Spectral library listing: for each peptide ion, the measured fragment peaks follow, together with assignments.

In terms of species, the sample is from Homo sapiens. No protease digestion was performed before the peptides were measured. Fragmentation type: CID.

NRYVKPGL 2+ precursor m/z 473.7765
817.352:0.021
718.398:0.022
676.398:0.041 y6
661.378:1.000 b5
644.357:0.046 b5-17
550.310:0.048
533.283:0.189 b4
516.258:0.038 b4-17
505.290:0.045 a4
465.266:0.320 parent-17^2
464.778:0.053
464.718:0.042
464.224:0.034
456.260:0.103
455.263:0.204
455.205:0.026
453.257:0.129
450.774:0.046
434.215:0.025 b3
428.308:0.088
417.235:0.423
416.733:0.037
414.272:0.096 y4
413.849:0.025
408.720:0.045
408.231:0.091 b7^2
396.259:0.062 y4-18
396.055:0.064
391.282:0.061
390.238:0.157
388.220:0.079
379.719:0.216 b6^2
370.213:0.026
305.186:0.030
303.171:0.023
286.176:0.591 y3
271.151:0.053 b2
254.124:0.035 b2-17
173.092:0.036
155.082:0.055 internal-PG
ID confidence: very high, 99%

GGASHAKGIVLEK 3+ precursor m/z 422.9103
658.417:0.033 y6
576.841:0.165 y11^2
560.810:0.033 b12^2
541.320:0.118 y10^2
540.310:0.021
497.807:0.051 y9^2
496.792:0.025
495.946:0.161
495.611:0.086
488.309:0.042 y4
439.751:0.022 b10^2
417.235:0.023 parent-17^3
416.906:0.055 parent-18^3
416.562:0.055
413.737:0.032
411.233:0.031
410.898:0.026
409.263:0.034
405.167:0.024
404.256:1.000
404.219:0.044
403.904:0.107 y12^3
390.214:0.033 b9^2
389.987:0.022
384.900:0.039 y11^3
384.536:0.050
377.266:0.035
376.216:0.047
346.848:0.034
345.015:0.043
344.025:0.025
337.206:0.072
337.173:0.041
328.838:0.033
311.678:0.023
293.151:0.031
282.067:0.058
273.161:0.031
188.107:0.046
173.130:0.025
ID confidence: very high, 99%

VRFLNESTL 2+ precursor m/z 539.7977
947.496:0.155 b8
929.469:0.031
846.448:0.157 b7
823.424:0.082 y7
759.415:0.135 b6
688.370:0.061
630.377:0.055 b5
563.265:0.056 y5
533.970:0.033
533.293:0.035
532.970:0.033
531.289:0.060 parent-17^2
530.794:0.184 parent-18^2
530.249:0.034
529.312:0.099
521.787:1.000
516.797:0.036
516.330:0.074 b4
515.286:0.080
514.953:0.134
514.616:0.044
513.273:0.049
512.318:0.031
497.245:0.049
496.753:0.043
496.245:0.037
495.994:0.053
479.838:0.031
474.250:0.145 b8^2
465.739:0.129 b8-17^2
465.246:0.331 b8-18^2
461.828:0.050
460.247:0.032
456.733:0.210
456.239:0.089
451.249:0.049
449.224:0.034 y4
256.177:0.040 b2
239.147:0.031 b2-17
233.150:0.059 y2
ID confidence: very high, 99%

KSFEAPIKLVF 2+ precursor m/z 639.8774
1150.648:0.115 y10
1063.615:0.035 y9
1014.599:0.113 b9
996.591:0.051 b9-18
985.572:0.062
901.514:0.223 b8
898.546:0.029 y8-18
886.507:0.029
790.447:0.066
787.508:0.069 y7
773.420:0.224 b7
716.471:0.137 y6
698.464:0.026
630.873:0.094 parent-18^2
622.430:0.072
621.334:0.046
616.876:0.026
603.320:0.029
596.811:0.028
566.344:0.045
563.283:0.289 b5
557.337:1.000 b10^2
551.392:0.277 internal-PIKLV
548.333:0.084 b10-18^2
545.270:0.050 b5-18
543.340:0.367
535.336:0.024
534.827:0.043
507.803:0.260 b9^2
506.333:0.053 y4
500.795:0.116
498.798:0.200 b9-18^2
493.807:0.044
492.240:0.069 b4
491.789:0.033
490.287:0.027
474.236:0.040 b4-18
341.254:0.062 internal-KLV
339.241:0.022 internal-PIK
265.155:0.054 y2
ID confidence: very high, 99%